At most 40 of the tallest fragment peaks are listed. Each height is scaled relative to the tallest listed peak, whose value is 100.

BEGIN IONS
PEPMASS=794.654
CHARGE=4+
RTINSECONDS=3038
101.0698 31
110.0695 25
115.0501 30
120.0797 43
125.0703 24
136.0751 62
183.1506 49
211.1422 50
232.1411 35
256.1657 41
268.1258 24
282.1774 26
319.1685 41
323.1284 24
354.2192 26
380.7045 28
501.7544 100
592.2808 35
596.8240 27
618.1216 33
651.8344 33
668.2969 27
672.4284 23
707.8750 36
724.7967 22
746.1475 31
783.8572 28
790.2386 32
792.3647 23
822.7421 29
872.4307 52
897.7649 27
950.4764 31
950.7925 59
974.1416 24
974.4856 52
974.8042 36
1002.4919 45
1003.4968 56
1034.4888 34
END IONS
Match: HLYDTLQYPIGLIASSWGGTPIEAWSSGR [high]
Modified residues: none
Formula: C146H215N37O43
Matched intensity: 40%
Species: Homo sapiens
Fragment matches:
232.1411: y2
319.1685: y3
592.2808: y5
792.3647: y7
1002.4919: y9
501.7544: y9++
1034.4888: b8
707.8750: b12++
872.4307: y17-H2O++
101.0698: Imm-Q
110.0695: Imm-H
136.0751: Imm-Y
1003.4968: y9 iso1

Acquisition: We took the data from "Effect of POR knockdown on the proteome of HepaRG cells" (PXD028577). Organism of origin: Homo sapiens. Conditions of this sample: strain: HepaRG; material: differentiated HepaRG cells. Peptides were produced with trypsin as the protease. Measurements were performed with 6550 iFunnel Q-TOF LC/MS as the instrument.